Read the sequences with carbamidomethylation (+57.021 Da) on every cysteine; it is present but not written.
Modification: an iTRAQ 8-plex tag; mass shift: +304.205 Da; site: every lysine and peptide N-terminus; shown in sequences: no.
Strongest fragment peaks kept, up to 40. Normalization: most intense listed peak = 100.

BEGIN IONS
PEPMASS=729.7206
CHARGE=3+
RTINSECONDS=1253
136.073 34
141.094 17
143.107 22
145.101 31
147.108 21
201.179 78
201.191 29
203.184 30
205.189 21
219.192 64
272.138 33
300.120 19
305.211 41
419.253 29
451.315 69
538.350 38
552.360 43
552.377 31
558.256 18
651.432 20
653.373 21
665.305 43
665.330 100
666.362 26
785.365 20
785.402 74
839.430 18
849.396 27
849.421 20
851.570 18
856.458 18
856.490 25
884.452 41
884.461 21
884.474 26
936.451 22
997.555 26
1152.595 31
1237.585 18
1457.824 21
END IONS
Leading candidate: NMDPSSETAVSLVTK
Confidence: 0.99
Also possible: n/a
Modified residues: only the fixed ones; Elemental formula: C79[13C]14H159N23[15N]2O32S; Calculated mass: 2186.1714 Da; Mass error: -14.4 ppm; Explained intensity: 30%; Source protein: Methyltransferase (Ahy_Scaffold1g107339, A0A444WVK0); Protein positions: 53-67; Neutral mass: 2186.140 Da; Order not fixed by the main ion series: M2-D3, P4-S5, E7-A9, V10-L12
Peak identities: y(1) +K at 451.315; y(2) +T at 552.360; y(3) +V at 651.432; b(1) +N at 419.253; b(3) +MD at 665.330; b(5) +PS at 849.396; b(6) +S at 936.451; b(9) +ETA at 1237.585; int. DPS at 300.120; whole tag at 305.211

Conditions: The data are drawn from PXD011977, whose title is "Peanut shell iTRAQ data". The material is from Arachis hypogaea. The sample: run type: fraction series; material: shell; extract: high-pH reversed-phase peptide fraction; itraq channels: mixed treatment conditions. Digested with trypsin. MS instrument: TripleTOF 5600.